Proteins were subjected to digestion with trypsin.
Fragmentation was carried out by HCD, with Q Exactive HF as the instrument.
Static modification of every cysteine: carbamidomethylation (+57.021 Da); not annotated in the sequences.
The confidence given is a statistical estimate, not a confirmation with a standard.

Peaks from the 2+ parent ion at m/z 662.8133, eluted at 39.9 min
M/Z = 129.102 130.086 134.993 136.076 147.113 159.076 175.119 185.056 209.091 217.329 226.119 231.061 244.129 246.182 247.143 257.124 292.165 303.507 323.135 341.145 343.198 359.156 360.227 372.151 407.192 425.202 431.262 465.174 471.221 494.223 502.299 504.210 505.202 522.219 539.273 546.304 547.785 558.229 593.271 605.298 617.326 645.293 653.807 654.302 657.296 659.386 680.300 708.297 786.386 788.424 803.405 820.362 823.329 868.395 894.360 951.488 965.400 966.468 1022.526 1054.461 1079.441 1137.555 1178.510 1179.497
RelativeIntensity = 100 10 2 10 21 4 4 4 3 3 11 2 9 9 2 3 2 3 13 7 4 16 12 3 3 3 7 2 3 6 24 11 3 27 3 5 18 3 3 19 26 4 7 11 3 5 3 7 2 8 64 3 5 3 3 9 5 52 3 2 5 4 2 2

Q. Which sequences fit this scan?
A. N[+0.9840]DKYWDAANVK (0.99)

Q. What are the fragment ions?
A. 129.102 = y1-H2O, 803.405 = y7, 966.468 = y8, 522.219 = b4, 617.326 = y6, 502.299 = y5, 147.113 = y1, 605.298 = y10++, 547.785 = y9++, 359.156 = b3, 360.227 = y3, 504.210 = b4-H2O, 654.302 = prec-NH3++, 130.086 = y1-NH3, 136.076 = imm. Y, 246.182 = y2, 244.129 = internal-DK, 341.145 = b3-H2O, 431.262 = y4, 653.807 = prec-H2O++, 708.297 = b5, 494.223 = a4, 965.400 = b8, 1079.441 = b9, 823.329 = b6, 343.198 = y3-NH3, 372.151 = internal-DAAN, 257.124 = internal-AAN, 407.192 = internal-DKY, 539.273 = y9-NH3++, 894.360 = b7, 680.300 = a5, 593.271 = internal-DKYW, 231.061 = b2, 1178.510 = b10, 292.165 = internal-KY, 465.174 = internal-YWD, 786.386 = y7-NH3

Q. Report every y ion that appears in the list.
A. y1, y2, y3, y4, y5, y6, y7, y8, y9 and y10.

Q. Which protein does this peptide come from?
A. Peptide ABC transporter substrate-binding protein (KB449_21935, A0ABT6TL90, Cohnella hashimotonis), residues 256 to 266.

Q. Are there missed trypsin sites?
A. 1 (after K3).

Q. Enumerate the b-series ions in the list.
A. b2, b3, b4, b5, b6, b7, b8, b9 and b10.